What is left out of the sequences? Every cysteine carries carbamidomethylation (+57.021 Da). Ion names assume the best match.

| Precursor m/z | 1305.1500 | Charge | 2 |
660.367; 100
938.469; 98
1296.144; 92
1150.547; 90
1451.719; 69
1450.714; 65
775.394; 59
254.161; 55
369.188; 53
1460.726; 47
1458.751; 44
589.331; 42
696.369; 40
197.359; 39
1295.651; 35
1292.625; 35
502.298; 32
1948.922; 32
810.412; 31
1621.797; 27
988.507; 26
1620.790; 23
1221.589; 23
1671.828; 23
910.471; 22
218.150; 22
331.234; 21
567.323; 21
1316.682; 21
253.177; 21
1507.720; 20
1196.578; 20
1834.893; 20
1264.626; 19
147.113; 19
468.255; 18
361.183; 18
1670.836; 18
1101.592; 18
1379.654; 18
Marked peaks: y1 +K at 147.113 | y2 +A at 218.150 | y3 +L at 331.234 | y5 +GN at 502.298 | y6 +S at 589.331 | y7 +A at 660.367 | y8 +D at 775.394 | y10 +NV at 988.507 | y11 +L at 1101.592 | y13 +SQ at 1316.682 | y15 +AA at 1458.751 | y17 +PD at 1670.836 | b2 +RP at 254.161 | b3 +D at 369.188 | b4 +V at 468.255 | b5 +V at 567.323 | b6 +E at 696.369 | b7 +N at 810.412 | b8 +Q at 938.469 | b10 +PD at 1150.547 | b11 +A at 1221.589 | b12 +A at 1292.625 | b13 +S at 1379.654 | b14 +Q at 1507.720 | b15 +L at 1620.790 | b18 +NVD at 1948.922 | a8 at 910.471 | a12 at 1264.626 | prec-H2O++ at 1295.651 | prec-NH3++ at 1296.144 | b15 isotope at 1621.797 | y17 isotope at 1671.828
Match: RPDVVENQPDAASQLNVDASGNLAK isolated at M+1
Estimated confidence: 90%
Alternative assignments: none
Modified residues: none
Elemental formula: C108H178N34O41
Monoisotopic mass: 2607.2889 Da
Explained intensity: 80%
Organism: Homo sapiens
Measured neutral mass: 2608.285 Da (M+1 peak)

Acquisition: Species sampled: Homo sapiens. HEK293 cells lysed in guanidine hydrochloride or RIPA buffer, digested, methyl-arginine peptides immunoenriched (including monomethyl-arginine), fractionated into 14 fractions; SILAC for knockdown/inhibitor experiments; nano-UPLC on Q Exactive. Sample conditions: strain: HEK293; material: cells; extract: total proteome; method: SILAC labelling; fraction: 04. Protease used: trypsin. Acquired with HCD fragmentation.